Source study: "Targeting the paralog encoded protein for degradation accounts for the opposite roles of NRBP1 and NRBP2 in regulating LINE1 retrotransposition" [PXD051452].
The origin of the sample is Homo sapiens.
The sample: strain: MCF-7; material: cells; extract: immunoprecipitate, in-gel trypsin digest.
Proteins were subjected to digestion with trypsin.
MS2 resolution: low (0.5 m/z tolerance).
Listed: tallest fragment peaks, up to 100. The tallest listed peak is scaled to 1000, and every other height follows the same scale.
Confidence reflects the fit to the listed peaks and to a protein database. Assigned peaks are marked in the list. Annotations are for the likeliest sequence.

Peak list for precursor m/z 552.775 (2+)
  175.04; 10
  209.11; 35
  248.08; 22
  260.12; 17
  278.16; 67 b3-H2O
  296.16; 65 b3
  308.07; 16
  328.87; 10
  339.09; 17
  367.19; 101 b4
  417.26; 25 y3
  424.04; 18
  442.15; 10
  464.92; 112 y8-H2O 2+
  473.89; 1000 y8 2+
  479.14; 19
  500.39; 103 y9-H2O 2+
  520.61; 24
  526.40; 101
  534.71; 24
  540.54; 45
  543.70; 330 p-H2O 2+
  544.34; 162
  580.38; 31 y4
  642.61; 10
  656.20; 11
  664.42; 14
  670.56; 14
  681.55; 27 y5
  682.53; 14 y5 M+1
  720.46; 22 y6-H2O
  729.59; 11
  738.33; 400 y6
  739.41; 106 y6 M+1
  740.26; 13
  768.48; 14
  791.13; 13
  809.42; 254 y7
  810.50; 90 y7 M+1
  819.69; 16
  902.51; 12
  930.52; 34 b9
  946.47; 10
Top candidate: SAHAGTYE[+14.0157]VR
Confidence in the match: 90%
Mods: methylation on E8 | Chemical formula: C47H73N15O16 | Share of listed intensity explained: 81% | Backbone bonds with an ion: 7 of 9 | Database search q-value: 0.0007 | Protein: Translocon-associated protein subunit delta (SSR4, P51571) | Measured neutral mass: 1103.535 Da